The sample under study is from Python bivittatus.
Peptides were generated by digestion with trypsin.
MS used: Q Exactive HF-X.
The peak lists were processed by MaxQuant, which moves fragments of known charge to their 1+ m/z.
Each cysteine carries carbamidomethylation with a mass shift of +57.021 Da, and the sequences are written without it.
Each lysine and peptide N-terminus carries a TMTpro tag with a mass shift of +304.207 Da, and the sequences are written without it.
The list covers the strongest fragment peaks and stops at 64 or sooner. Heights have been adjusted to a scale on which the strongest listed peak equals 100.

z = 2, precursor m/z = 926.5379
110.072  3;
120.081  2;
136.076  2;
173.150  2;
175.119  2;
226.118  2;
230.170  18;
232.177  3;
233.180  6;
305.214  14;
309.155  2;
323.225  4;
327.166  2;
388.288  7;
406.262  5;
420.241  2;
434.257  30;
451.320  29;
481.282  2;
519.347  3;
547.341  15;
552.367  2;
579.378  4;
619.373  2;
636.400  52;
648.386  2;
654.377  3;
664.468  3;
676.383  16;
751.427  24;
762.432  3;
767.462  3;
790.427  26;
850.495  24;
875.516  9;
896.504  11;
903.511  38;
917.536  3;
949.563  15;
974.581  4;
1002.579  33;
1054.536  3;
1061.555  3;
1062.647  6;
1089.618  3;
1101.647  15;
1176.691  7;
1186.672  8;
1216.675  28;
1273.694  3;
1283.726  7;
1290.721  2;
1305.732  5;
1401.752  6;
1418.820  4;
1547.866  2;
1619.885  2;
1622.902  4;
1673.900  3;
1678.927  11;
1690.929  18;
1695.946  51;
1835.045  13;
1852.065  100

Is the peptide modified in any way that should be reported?
None to report.

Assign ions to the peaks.
451.320 [y1 +K], 579.378 [y2 +Q], 636.400 [y3 +G], 751.427 [y4 +D], 850.495 [y5 +V], 949.563 [y6 +V], 1062.647 [y7 +L], 1176.691 [y8 +N], 1305.732 [y9 +E], 1418.820 [y10 +I], 434.257 [b1 +E], 547.341 [b2 +I], 676.383 [b3 +E], 790.427 [b4 +N], 903.511 [b5 +L], 1002.579 [b6 +V], 1101.647 [b7 +V], 1216.675 [b8 +D], 1273.694 [b9 +G], 1401.752 [b10 +Q], 619.373 [y3-NH3], 406.262 [a1], 519.347 [a2], 648.386 [a3], 762.432 [a4], 875.516 [a5], 974.581 [a6], 917.536 [precursor-H2O++], 1852.065 [precursor], 305.214 [tag ion]

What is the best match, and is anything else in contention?
EIENLVVDGQK - very strong

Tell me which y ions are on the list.
y1, y2, y3, y4, y5, y6, y7, y8, y9 and y10.

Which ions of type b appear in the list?
b1, b2, b3, b4, b5, b6, b7, b8, b9 and b10.